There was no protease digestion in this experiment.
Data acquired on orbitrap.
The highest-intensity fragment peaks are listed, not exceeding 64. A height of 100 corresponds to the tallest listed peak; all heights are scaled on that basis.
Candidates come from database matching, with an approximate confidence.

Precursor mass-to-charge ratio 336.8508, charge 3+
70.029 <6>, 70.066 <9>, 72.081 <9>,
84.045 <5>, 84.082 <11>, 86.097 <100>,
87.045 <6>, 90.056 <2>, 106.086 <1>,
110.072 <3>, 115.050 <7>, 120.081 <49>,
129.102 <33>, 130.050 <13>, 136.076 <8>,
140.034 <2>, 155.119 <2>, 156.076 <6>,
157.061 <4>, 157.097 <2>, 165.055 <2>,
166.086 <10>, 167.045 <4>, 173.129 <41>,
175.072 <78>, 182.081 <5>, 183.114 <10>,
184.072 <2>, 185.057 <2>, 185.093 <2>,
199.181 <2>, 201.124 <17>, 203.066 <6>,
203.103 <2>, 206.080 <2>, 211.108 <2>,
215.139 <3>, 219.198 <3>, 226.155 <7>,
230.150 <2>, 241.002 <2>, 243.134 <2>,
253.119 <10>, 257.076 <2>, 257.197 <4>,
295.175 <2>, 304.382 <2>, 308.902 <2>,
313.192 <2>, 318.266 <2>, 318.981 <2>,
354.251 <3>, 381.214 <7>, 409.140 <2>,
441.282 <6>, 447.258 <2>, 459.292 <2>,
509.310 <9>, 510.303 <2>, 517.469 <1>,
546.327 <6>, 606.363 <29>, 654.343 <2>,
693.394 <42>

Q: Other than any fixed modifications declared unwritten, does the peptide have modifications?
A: No modifications to list.

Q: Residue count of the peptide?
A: It has 9 residues.

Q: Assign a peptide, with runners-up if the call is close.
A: DSISPKKSF (confidence 99%)

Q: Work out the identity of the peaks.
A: 70.07: imm(P); 84.08: imm(K-NH3); 86.10: imm(L/I); 120.08: imm(F); 157.10: internal SP-CO; 166.09: y1; 173.13: internal SI-CO; 175.07: a2; 183.11: internal SI-H2O; 185.06: b2-H2O; 185.09: internal SP; 201.12: internal SI; 203.07: b2; 226.16: internal PK; 253.12: y2; 257.20: internal KK; 295.18: y5-NH3^2; 354.25: internal PKK; 381.21: y3; 441.28: internal SPKK; 447.26: y8^2; 509.31: y4; 606.36: y5; 693.39: y6

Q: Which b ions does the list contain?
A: b2.

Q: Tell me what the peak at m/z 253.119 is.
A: Ion: y2. m/z: 253.119. Corresponds to the last 2 residues (SF), charge 1+.

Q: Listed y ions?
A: y1, y2, y3, y4, y5, y6 and y8.